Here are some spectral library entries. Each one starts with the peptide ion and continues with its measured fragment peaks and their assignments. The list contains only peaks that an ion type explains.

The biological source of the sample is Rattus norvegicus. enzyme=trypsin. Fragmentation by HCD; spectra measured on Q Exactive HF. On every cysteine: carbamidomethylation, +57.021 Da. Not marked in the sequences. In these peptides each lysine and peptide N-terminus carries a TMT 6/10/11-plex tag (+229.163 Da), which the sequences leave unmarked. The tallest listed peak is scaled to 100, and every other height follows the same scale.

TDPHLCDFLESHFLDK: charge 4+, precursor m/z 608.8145
110.072(41) (Imm-H),
120.081(9) (Imm-F),
197.104(2) (internal SH-28),
207.124(5) (internal PH-28),
225.099(3) (internal SH),
230.171(12) (tag ion),
235.119(24) (internal PH),
251.151(2) (internal HL),
276.066(3) (internal CD),
331.218(3) (b1),
340.682(4) (b4^2+),
348.204(2) (internal PHL),
376.276(25) (y1),
423.135(3) (internal CDF),
428.238(2) (b2-18),
444.763(4) (y5^2+),
446.246(100) (b2),
488.276(4) (y6^2+),
491.304(16) (y2),
525.289(6) (b3-18),
534.750(3) (b7^2+),
543.297(6) (b3),
604.389(25) (y3),
623.262(3) (internal PHLCD),
630.652(4) (y13^3+),
663.005(7) (y14^3+),
664.833(2) (b9^2+),
680.360(3) (b4),
682.874(4) (y9^2+),
740.389(2) (y10^2+),
751.457(22) (y4),
772.865(3) (b11^2+),
820.403(6) (y11^2+),
876.945(6) (y12^2+),
888.520(4) (y5),
975.551(4) (y6),
1104.595(2) (y7)
Est. probability: 99%